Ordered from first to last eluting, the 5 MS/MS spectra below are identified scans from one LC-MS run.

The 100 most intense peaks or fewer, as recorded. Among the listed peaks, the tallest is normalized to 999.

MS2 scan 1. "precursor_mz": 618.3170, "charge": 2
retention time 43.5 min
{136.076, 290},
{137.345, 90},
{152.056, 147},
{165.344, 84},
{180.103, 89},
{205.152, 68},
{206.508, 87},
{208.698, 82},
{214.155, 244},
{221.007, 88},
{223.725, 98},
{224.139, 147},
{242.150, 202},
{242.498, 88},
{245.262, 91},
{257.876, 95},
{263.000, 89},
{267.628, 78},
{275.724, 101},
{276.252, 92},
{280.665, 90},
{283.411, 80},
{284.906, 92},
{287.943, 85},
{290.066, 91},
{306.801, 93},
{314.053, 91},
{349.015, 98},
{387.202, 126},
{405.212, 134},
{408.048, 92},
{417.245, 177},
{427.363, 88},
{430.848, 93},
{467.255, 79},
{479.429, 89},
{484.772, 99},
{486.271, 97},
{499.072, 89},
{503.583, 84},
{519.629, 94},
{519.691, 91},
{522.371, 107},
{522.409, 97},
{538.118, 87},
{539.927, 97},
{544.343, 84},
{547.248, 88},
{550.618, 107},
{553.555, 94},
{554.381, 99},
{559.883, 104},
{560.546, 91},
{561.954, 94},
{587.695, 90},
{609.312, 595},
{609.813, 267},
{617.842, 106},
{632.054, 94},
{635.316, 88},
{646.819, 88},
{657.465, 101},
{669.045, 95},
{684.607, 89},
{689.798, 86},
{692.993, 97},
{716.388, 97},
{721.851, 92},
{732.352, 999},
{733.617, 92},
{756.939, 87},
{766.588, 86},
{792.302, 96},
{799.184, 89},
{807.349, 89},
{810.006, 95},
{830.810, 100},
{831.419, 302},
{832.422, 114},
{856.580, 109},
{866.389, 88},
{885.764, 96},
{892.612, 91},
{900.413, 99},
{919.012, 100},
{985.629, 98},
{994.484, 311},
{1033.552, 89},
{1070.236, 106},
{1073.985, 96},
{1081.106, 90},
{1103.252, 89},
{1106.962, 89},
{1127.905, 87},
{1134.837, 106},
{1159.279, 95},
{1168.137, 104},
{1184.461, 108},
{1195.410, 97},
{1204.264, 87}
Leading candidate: QLYVGEEAQAK
Conf.: 90%
Bond coverage: 4 of 10
Source protein: Actin-related protein (ACT2, O24426)
What each peak is:
- y7, 732.352
- prec-H2O++, 609.312
- y9, 994.484
- y8, 831.419
- immonium Y, 136.076
- prec-H2O++ M+1, 609.813
- a2, 214.155
- b2, 242.150
- y4, 417.245
- b2-H2O, 224.139
- b3, 405.212
- b3-H2O, 387.202
- y8 M+1, 832.422
- b4-H2O, 486.271

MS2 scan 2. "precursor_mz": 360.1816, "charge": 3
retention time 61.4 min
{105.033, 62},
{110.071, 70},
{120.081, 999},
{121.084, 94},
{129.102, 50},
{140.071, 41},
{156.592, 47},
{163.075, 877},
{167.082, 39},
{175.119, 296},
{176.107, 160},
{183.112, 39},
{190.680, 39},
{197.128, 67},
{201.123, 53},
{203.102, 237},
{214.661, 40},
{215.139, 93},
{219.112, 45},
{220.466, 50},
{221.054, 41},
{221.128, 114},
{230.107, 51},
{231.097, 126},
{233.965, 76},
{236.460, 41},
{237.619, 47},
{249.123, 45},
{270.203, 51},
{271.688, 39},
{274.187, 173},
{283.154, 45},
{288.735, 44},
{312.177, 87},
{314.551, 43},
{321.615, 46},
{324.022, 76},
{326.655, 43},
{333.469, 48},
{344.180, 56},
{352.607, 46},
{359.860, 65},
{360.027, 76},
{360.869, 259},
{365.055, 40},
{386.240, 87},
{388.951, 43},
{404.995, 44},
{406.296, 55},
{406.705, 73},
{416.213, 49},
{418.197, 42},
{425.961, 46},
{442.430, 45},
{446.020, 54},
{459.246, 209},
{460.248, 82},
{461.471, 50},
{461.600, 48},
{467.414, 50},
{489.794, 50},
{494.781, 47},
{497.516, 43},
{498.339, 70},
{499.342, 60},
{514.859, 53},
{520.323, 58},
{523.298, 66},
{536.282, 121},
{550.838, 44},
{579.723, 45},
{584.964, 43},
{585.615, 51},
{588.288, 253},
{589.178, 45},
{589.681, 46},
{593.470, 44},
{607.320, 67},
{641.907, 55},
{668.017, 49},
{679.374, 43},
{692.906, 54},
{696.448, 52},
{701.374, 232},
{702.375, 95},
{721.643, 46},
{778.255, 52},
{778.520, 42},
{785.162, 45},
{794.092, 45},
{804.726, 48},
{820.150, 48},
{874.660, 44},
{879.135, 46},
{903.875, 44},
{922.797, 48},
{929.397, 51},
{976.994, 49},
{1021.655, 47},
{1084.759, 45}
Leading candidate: FTELEFHR
Conf.: 99%
Bond coverage: 6 of 7
Source protein: cGMP-dependent protein kinase (CPKG1, Q695H0)
What each peak is:
- immonium F, 120.081
- y1, 175.119
- y4, 588.288
- y5, 701.374
- y3, 459.246
- a2, 221.128
- y5 M+1, 702.375
- immonium F M+1, 121.084
- y2, 312.177
- y3 M+1, 460.248
- y6-H2O++, 406.705
- immonium H, 110.071
- internal TEL, 344.180
- y2++, 156.592
- b2, 249.123

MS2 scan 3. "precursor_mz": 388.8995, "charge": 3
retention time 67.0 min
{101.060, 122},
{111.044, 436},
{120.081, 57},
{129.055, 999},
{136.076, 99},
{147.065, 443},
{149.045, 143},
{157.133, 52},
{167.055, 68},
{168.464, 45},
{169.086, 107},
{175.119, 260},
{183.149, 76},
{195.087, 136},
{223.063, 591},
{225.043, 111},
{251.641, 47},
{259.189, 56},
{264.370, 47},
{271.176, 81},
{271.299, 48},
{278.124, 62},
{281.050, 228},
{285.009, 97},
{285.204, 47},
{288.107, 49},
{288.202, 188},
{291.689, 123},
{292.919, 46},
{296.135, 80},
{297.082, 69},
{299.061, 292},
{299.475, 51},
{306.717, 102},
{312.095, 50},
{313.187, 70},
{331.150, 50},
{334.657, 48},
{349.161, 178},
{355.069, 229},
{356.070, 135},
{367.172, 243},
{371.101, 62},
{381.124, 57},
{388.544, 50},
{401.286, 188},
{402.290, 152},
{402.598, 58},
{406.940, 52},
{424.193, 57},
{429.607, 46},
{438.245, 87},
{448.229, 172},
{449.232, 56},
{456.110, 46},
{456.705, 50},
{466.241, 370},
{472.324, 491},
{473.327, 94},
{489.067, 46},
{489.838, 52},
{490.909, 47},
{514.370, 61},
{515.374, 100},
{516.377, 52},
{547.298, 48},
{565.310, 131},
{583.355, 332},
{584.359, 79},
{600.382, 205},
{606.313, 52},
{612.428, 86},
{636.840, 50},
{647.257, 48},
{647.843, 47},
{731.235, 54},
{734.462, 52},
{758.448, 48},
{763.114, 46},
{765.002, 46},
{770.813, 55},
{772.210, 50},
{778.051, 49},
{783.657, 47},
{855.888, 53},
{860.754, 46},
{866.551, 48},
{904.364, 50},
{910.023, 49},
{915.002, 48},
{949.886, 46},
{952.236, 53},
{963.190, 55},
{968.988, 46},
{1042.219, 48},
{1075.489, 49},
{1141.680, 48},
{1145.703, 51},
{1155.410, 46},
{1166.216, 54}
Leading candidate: GHTAVVQALLR
Conf.: 99%
Bond coverage: 9 of 10
Source protein: Uncharacterized protein (CHLRE_11g482001v5, A0A2K3D8S7)
What each peak is:
- y4, 472.324
- b5, 466.241
- y5-NH3, 583.355
- y1, 175.119
- b4, 367.172
- y5, 600.382
- y3, 401.286
- y2, 288.202
- b4-H2O, 349.161
- b5-H2O, 448.229
- b2, 195.087
- b6, 565.310
- y4 M+1, 473.327
- a5, 438.245
- y2-NH3, 271.176
- b3, 296.135
- y5-NH3 M+1, 584.359
- internal QAL, 313.187
- b3-H2O, 278.124
- b5-H2O M+1, 449.232
- b6-H2O, 547.298

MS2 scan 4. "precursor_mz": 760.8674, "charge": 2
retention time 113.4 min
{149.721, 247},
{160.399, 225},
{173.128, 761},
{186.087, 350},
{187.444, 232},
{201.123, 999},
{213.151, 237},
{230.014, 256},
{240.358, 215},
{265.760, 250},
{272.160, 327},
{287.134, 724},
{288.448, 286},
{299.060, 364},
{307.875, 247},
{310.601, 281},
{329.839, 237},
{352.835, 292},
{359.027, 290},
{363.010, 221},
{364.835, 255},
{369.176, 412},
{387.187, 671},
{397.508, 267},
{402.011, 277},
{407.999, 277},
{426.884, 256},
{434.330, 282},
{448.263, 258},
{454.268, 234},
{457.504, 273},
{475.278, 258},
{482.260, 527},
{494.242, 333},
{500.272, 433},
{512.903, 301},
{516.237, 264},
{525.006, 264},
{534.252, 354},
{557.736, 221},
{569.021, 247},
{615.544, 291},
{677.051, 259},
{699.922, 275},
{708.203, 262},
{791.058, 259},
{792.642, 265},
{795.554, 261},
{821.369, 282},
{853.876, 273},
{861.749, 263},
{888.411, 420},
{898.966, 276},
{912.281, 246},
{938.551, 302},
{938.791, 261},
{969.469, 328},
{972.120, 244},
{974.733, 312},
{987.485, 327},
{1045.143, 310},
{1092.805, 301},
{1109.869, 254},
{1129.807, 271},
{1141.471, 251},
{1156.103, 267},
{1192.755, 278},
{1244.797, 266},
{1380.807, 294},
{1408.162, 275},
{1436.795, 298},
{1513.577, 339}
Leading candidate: SLADLMEQVATGQAS
Conf.: 90%
Bond coverage: 6 of 14
Source protein: Inositol polyphosphate multikinase (CHLRE_12g555450v5, A8IYR0)
What each peak is:
- b2, 201.123
- a2, 173.128
- y3-H2O, 287.134
- b4, 387.187
- b5-H2O, 482.260
- b5, 500.272
- b8, 888.411
- b4-H2O, 369.176
- y6, 534.252
- b9-H2O, 969.469
- b3, 272.160
- b9, 987.485
- y6-H2O, 516.237

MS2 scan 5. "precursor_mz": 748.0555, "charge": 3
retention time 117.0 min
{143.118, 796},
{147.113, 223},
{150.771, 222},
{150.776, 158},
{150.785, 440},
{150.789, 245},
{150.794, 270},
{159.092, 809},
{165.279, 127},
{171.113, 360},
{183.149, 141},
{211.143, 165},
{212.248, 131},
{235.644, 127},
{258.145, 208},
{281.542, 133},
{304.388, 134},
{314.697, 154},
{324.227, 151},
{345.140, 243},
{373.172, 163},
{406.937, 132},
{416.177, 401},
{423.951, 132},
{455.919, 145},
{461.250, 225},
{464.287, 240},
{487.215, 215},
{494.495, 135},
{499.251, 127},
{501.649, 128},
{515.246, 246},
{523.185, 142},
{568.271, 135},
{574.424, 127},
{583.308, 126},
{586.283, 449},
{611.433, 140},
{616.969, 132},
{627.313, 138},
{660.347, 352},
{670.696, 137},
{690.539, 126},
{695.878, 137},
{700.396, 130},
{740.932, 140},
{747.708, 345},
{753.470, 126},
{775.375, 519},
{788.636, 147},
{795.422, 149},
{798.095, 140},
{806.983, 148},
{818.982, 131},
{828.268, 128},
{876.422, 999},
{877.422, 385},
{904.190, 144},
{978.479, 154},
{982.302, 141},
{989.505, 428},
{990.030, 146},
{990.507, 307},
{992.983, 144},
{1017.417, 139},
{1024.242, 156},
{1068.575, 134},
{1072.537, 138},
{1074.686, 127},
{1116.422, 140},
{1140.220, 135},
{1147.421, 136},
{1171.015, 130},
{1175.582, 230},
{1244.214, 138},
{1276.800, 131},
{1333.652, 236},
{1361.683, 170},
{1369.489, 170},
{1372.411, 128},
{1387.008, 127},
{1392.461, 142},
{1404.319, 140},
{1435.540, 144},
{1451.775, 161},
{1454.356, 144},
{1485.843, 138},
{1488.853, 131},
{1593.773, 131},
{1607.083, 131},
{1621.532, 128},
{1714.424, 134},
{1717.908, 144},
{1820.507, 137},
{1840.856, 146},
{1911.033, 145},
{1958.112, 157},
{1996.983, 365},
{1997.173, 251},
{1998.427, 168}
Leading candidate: AVSDAAAPLLGTWITDAQWQK
Conf.: 99%
Bond coverage: 13 of 20
Source protein: TOG domain-containing protein (CHLRE_14g633750v5, A0A2K3CZ10)
What each peak is:
- y7, 876.422
- immonium W, 159.092
- a2, 143.118
- y6, 775.375
- b7, 586.283
- y8, 989.505
- internal TDAQ, 416.177
- y7 M+1, 877.422
- b2, 171.113
- y5, 660.347
- y8 M+1, 990.507
- b6, 515.246
- internal SDAA, 345.140
- y11, 1333.652
- y9, 1175.582
- y3, 461.250
- y1, 147.113
- b3, 258.145
- b4, 373.172
- internal PLL, 324.227
- b7-H2O, 568.271

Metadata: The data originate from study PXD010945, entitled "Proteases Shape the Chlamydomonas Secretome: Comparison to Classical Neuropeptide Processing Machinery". Sample species: Chlamydomonas reinhardtii. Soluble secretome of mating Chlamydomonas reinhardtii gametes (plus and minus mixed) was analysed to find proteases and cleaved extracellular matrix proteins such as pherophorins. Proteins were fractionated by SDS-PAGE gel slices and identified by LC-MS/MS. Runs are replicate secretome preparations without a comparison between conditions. Sample details: material: soluble secretome of mating gametes; extract: SDS-PAGE gel slice, tryptic digest. The digestion used trypsin. Note that the instrument was Orbitrap Fusion.